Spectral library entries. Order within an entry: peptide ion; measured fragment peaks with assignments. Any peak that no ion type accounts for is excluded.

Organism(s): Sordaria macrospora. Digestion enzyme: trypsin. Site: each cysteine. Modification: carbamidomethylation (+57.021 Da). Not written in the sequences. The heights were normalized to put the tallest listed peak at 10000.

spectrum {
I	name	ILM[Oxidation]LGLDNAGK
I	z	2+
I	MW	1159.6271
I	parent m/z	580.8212
peak	m/z	Int.	Annotation
1	84.081	784	imm K-NH3
2	86.097	10000	imm L/I
3	129.102	1593	y1-H2O
4	130.086	494	y1-NH3
5	147.113	1274	y1
6	199.180	3010	a2
7	204.135	574	y2
8	227.175	1412	b2
9	275.171	356	y3
10	310.214	301	b3-CH4SO
11	318.146	223	internal M[Oxidation]LG
12	374.210	1439	b3
13	389.212	786	y4
14	431.235	132	internal LM[Oxidation]LG
15	435.738	652	y9-CH4SO^2
16	467.736	119	y9^2
17	492.279	341	y10-CH4SO^2
18	504.238	569	y5
19	524.275	182	y10^2
20	548.817	439	parent-CH4SO^2
21	617.325	632	y6
22	657.324	1565	y7-NH3
23	674.346	3911	y7
24	770.401	125	y8-NH3
25	787.430	3508	y8
26	870.472	1631	y9-CH4SO
27	934.467	2134	y9
}
Confidence: 0.99

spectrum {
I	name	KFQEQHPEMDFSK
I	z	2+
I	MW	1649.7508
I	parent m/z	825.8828
peak	m/z	Int.	Annotation
1	120.080	697	imm F
2	129.102	4566	y1-H2O
3	130.086	870	y1-NH3
4	147.112	2514	y1
5	234.143	2163	y2
6	381.214	3404	y3
7	404.229	464	b3
8	496.240	1032	y4
9	533.275	673	b4
10	627.275	1237	y5
11	635.774	900	b10^2
12	644.302	543	b5-NH3
13	761.827	1283	y12^2
14	770.391	703	a6
15	781.375	599	b6-NH3
16	798.391	5422	b6
17	817.365	407	parent-NH3^2
18	835.358	717	y7-H2O
19	853.377	10000	y7
20	990.420	2486	y8
21	1101.464	1053	y9-NH3
22	1247.521	843	y10
23	1358.572	759	y11-NH3
24	1375.583	750	y11
25	1417.619	1601	b11
26	1522.661	841	y12
}
Confidence: 0.99

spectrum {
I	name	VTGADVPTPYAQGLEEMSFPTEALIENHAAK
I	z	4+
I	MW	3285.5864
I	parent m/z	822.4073
peak	m/z	Int.	Annotation
1	233.128	508	internal PY-CO
2	240.133	484	b3-H2O
3	241.081	308	internal EE-H2O
4	243.134	512	internal LE
5	244.091	640	internal EN
6	258.144	319	b3
7	259.092	574	internal EE
8	261.123	463	internal PY
9	289.187	189	y3
10	310.139	344	internal PTE-H2O
11	328.149	410	internal PTE
12	329.181	177	b4
13	332.160	684	internal PYA
14	343.162	205	internal GADV
15	345.140	602	internal TGAD
16	363.166	203	internal YAQ
17	399.186	763	internal PTEA
18	416.212	210	a5
19	426.194	865	b5-H2O
20	444.208	1404	b5
21	460.215	600	internal PYAQ
22	515.278	541	a6
23	517.240	229	internal PYAQG
24	525.266	777	b6-H2O
25	530.258	175	internal PTPYA
26	540.292	845	y5
27	543.278	1704	b6
28	647.342	1837	y12^2
29	658.319	808	internal PTPYAQ
30	669.329	1685	y6
31	723.369	849	b8-H2O
32	741.374	908	b8
33	764.385	349	y14^2
34	782.415	1776	y7
35	894.424	493	y16^2
36	895.496	1680	y8
37	958.947	259	y17^2
38	966.531	1631	y9
39	1001.485	490	b10
40	1015.494	169	y18^2
41	1044.000	428	y19^2
42	1072.521	259	b11
43	1095.578	903	y10
44	1099.516	234	y20-NH3^2
45	1196.622	936	y11
46	1200.566	242	b12
47	1239.594	191	b13-H2O
48	1257.613	859	b13
49	1275.650	450	y12-H2O
50	1293.678	10000	y12
51	1440.723	2319	y13
52	1527.784	980	y14
53	1658.794	876	y15
}
Confidence: 0.99

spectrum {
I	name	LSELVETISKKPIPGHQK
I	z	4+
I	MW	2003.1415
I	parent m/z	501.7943
peak	m/z	Int.	Annotation
1	147.112	425	y1
2	173.128	2781	a2
3	183.113	432	b2-H2O
4	201.124	1906	b2
5	257.162	389	y2-H2O
6	258.146	510	y2-NH3
7	275.170	383	y2
8	283.656	1272	y5^2
9	292.140	538	internal PGH
10	312.156	1337	b3-H2O
11	330.165	3161	b3
12	342.204	307	internal ELV
13	412.226	434	y3
14	420.196	906	internal PGHQ
15	469.252	358	y4
16	521.300	274	y14^3
17	549.283	352	y5-NH3
18	560.338	645	y10^2
19	566.304	10000	y5
20	667.400	1694	y12^2
21	722.915	403	y13-H2O^2
22	776.442	5091	y7
23	781.455	3541	y14^2
24	837.997	2552	y15^2
25	904.529	1485	y8
26	1119.658	592	y10
27	1462.837	6208	y13
}
Confidence: 0.99

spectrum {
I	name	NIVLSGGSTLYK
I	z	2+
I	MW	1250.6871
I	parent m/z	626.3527
peak	m/z	Int.	Annotation
1	87.056	125	a1
2	129.102	381	y1-H2O
3	130.086	189	y1-NH3
4	136.076	1572	imm Y
5	147.113	602	y1
6	183.113	1011	internal LS-H2O
7	185.165	815	internal IV-CO
8	187.144	395	internal TL-CO
9	200.139	10000	a2
10	201.124	522	internal LS
11	211.106	108	b2-NH3
12	213.160	486	internal IV
13	215.141	139	internal TL
14	228.134	6436	b2
15	299.210	129	a3
16	309.193	178	b3-H2O
17	310.176	1110	y2
18	327.203	3206	b3
19	423.262	399	y3
20	524.309	229	y4
21	668.361	544	y6
22	725.383	2097	y7
23	812.414	4978	y8
24	925.499	4971	y9
25	1024.565	4939	y10
}
Confidence: 0.99